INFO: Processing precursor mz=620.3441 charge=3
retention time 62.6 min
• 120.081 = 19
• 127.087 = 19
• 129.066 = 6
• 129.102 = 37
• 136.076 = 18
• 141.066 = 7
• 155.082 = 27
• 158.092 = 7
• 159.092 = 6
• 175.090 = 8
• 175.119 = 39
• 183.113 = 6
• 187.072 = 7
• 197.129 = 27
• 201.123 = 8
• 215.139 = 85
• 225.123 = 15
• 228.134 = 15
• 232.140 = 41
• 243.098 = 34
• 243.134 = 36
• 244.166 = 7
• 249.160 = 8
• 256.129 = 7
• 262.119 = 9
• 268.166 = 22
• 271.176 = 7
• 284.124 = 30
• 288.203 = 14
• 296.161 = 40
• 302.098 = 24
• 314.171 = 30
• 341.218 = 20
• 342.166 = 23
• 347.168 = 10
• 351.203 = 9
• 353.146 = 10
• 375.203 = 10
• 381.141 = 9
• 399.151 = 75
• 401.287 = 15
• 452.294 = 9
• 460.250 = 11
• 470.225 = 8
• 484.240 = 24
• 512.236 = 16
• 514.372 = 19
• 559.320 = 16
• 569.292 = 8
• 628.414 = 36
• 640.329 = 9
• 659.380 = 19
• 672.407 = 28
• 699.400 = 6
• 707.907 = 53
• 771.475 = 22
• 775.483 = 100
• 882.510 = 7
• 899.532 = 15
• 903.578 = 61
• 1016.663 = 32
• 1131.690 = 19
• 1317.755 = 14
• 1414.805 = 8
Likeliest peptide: ELAMPGEDLKFNLILR - 99%
Elemental formula: C84H139N21O24S; Error: +4.4 ppm; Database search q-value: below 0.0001; Residues the ladder does not order: E1-L2, G6-E7
Peak annotations: {"175.119": "y1", "288.203": "y2", "401.287": "y3", "514.372": "y4", "628.414": "y5", "775.483": "y6", "903.578": "y7", "452.294": "y7^2", "1016.663": "y8", "1131.690": "y9", "1317.755": "y11", "659.380": "y11^2", "1414.805": "y12", "707.907": "y12^2", "243.134": "b2", "314.171": "b3", "158.092": "y1-NH3", "271.176": "y2-NH3", "699.400": "y12-NH3^2", "225.123": "b2-H2O", "296.161": "b3-H2O", "215.139": "a2", "127.087": "int PG-CO", "155.082": "int PG", "187.072": "int GE", "228.134": "int NL", "262.119": "int FN", "284.124": "int PGE", "302.098": "int GED", "341.218": "int NLI", "375.203": "int FNL", "399.151": "int PGED", "512.236": "int PGEDL", "640.329": "int PGEDLK", "120.081": "imm F"}

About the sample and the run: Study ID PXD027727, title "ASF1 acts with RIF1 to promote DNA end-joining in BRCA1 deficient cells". Sample source (organism): Homo sapiens. The sample: strain: HEK293T; material: cells; genotype: overexpression of SFB-tagged ASF1A; treatment: bait: SFB-ASF1A; extract: tandem affinity purification. Cleaved with trypsin. Fragment spectra were generated by HCD and measured on Q Exactive HF.